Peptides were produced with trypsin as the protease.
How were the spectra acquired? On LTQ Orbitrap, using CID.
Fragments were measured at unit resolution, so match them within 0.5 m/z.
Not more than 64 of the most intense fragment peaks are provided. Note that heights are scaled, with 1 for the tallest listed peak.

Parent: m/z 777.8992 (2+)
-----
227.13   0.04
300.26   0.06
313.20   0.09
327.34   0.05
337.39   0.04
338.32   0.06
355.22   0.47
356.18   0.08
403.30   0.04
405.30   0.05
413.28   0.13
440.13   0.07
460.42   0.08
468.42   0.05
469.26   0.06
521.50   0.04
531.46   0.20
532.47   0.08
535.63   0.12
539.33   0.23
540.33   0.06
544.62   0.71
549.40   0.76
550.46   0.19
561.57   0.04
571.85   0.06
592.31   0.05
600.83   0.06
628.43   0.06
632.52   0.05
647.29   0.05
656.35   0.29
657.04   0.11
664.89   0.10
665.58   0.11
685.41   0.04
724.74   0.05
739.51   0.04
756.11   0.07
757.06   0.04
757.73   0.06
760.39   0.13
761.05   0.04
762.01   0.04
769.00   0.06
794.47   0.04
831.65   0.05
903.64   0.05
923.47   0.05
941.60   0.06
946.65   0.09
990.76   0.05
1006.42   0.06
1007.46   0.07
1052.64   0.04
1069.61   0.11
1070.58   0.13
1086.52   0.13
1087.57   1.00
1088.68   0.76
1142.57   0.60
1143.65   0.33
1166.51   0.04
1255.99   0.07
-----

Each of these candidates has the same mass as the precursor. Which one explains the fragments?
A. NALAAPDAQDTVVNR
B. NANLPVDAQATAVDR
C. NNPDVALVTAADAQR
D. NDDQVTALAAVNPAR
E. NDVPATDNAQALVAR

Selected: B, NANLPVDAQATAVDR.

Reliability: very high, 98%
Ions assigned: 1142.57 (y11); 1143.65 (y11 isotope); 413.28 (b4); 760.39 (y7); 946.65 (y9); 460.42 (y4); 300.26 (b3); 571.85 (y11++); 628.43 (y12++); 769.00 (precursor-H2O++); 632.52 (y6); 831.65 (y8); 592.31 (b6-NH3); 923.47 (b9); 685.41 (y13++); 1166.51 (b12)